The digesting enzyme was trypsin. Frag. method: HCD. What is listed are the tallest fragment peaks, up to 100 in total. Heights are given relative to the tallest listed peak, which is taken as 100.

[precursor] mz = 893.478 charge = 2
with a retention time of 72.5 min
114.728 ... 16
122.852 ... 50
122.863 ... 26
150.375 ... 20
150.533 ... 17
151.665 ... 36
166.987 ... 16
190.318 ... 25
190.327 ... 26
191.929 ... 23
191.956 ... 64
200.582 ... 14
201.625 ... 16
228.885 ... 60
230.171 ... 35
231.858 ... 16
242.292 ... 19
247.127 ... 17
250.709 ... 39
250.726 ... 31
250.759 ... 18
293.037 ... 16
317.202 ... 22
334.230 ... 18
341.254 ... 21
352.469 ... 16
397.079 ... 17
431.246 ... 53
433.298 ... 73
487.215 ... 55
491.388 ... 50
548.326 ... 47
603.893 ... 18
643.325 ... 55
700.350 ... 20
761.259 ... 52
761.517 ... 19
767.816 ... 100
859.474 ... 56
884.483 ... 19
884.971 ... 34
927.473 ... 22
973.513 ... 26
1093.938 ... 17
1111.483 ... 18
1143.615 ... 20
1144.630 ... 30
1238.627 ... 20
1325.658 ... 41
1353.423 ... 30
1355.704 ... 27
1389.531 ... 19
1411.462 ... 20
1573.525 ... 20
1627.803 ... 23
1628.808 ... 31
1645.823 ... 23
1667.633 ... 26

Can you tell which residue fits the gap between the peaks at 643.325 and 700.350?
The two peaks differ by 57.025; this matches glycine (G), residue mass 57.021.

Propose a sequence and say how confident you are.
(+229.16)-SNPDGLNPVDN(+0.98)GK(+229.16) (0.99)

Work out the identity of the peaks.
y2 = 433.298 | y6 = 859.474 | b4 = 643.325 | b2 = 431.246 | y3 = 548.326 | tag ion = 230.171 | precursor-NH3++ = 884.971 | y11 = 1355.704 | y7 = 973.513 | b1 = 317.202 | b7 = 927.473 | b5 = 700.350 | b10 = 1238.627 | y9 = 1143.615

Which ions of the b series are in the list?
b1, b2, b4, b5, b7 and b10.

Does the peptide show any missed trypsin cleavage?
Zero missed sites.